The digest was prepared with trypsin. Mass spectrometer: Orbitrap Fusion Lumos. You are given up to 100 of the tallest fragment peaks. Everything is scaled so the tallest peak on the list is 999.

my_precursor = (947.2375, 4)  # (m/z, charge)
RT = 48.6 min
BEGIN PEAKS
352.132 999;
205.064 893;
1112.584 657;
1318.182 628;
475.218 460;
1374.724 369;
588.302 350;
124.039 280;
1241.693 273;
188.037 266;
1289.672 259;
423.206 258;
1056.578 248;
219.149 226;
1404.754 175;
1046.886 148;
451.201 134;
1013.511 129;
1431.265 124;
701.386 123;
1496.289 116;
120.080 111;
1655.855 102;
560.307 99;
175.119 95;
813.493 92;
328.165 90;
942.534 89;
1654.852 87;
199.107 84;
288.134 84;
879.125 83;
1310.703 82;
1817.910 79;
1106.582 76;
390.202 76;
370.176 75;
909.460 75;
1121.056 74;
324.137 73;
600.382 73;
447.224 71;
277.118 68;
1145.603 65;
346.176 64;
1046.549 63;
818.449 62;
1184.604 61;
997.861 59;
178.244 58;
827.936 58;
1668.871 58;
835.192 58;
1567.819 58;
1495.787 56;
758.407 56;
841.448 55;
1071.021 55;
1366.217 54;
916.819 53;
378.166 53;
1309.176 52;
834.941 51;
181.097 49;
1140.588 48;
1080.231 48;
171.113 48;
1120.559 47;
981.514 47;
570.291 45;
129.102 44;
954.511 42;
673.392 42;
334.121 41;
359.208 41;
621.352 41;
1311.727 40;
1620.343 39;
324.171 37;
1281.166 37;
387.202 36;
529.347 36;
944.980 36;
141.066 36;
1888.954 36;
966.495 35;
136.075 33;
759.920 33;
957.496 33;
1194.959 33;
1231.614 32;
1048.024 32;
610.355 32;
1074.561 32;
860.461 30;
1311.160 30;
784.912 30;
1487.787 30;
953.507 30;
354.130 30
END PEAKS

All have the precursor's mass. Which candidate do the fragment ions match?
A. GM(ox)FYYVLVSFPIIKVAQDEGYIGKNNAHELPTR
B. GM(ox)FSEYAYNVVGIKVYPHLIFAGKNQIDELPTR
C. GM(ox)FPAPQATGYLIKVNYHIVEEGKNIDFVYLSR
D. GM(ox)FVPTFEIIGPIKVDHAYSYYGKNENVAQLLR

Choose D, GM(ox)FVPTFEIIGPIKVDHAYSYYGKNENVAQLLR. Count the b and y ions that match: 5 for A, 5 for B, 7 for C and 35 for D.

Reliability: high
Peaks accounted for:
m/z 175.119: y1
m/z 529.347: y4
m/z 600.382: y5
m/z 813.493: y7
m/z 942.534: y8
m/z 1056.578: y9
m/z 1241.693: y11
m/z 621.352: y11^2
m/z 1404.754: y12
m/z 1567.819: y13
m/z 1654.852: y14
m/z 827.936: y14^2
m/z 1817.910: y15
m/z 909.460: y15^2
m/z 1888.954: y16
m/z 944.980: y16^2
m/z 1013.511: y17^2
m/z 1071.021: y18^2
m/z 1120.559: y19^2
m/z 1184.604: y20^2
m/z 1289.672: y22^2
m/z 1318.182: y23^2
m/z 879.125: y23^3
m/z 1374.724: y24^2
m/z 916.819: y24^3
m/z 1431.265: y25^2
m/z 954.511: y25^3
m/z 1495.787: y26^2
m/z 1046.549: y27^3
m/z 1080.231: y28^3
m/z 1112.584: y29^3
m/z 1145.603: y30^3
m/z 205.064: b2
m/z 352.132: b3
m/z 451.201: b4
m/z 1281.166: y22-NH3^2
m/z 1309.176: y23-H2O^2
m/z 1366.217: y24-NH3^2
m/z 141.066: b2-CH4SO
m/z 288.134: b3-CH4SO
m/z 334.121: b3-H2O
m/z 387.202: b4-CH4SO
m/z 324.137: a3
m/z 423.206: a4
m/z 171.113: IG internal
m/z 181.097: PT-H2O internal
m/z 199.107: PT internal
m/z 277.118: FE internal
m/z 328.165: PTF-H2O internal
m/z 346.176: PTF internal
m/z 378.166: TFE internal
m/z 390.202: FEI internal
m/z 475.218: PTFE internal
m/z 588.302: PTFEI internal
m/z 701.386: PTFEII internal
m/z 120.080: immonium F
m/z 136.075: immonium Y
m/z 1046.886: y27^3+i
m/z 1121.056: y19^2+i
m/z 1496.289: y26^2+i
m/z 1655.855: y14+i